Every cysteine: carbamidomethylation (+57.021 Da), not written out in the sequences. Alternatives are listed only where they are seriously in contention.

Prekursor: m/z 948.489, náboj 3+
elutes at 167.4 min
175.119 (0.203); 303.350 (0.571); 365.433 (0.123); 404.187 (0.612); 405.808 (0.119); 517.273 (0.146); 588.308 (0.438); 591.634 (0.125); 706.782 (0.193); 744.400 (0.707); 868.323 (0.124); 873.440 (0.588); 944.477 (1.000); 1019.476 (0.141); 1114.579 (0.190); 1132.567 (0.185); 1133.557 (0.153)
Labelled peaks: y1 +R (175.12); y4 +GGD (404.19); y5 +I (517.27); y6 +A (588.31); y8 +GV (744.40); y9 +E (873.44); y10 +A (944.48); y12 +GI (1114.58); b10 (1019.48); b11 +I (1132.57)
Peptide call: SGGLFNELSNIIAINADGIAEGVAIGGDR [90%]
Formula: C122H199N35O43; Calculated mass: 2842.4461 Da; Explained intensity: 75%; Backbone bonds with an ion: 10 of 28; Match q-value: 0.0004; Neutral mass: 2842.445 Da

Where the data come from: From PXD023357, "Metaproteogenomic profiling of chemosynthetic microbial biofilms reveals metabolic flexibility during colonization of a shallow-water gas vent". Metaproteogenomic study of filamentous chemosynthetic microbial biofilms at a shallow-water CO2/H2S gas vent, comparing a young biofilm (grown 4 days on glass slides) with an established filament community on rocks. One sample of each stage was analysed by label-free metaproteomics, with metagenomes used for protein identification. Sample details: organism: microbial mat metagenome (Epsilon- and Gammaproteobacteria); material: filamentous microbial biofilm; setting: shallow-water marine gas vent, about 3 m depth; extract: total protein, Laemmli buffer and urea, in-gel trypsin digest; method: label-free nanoLC-MS/MS, C18, Q Exactive HF, data-dependent acquisition. Peptides were generated by digestion with trypsin.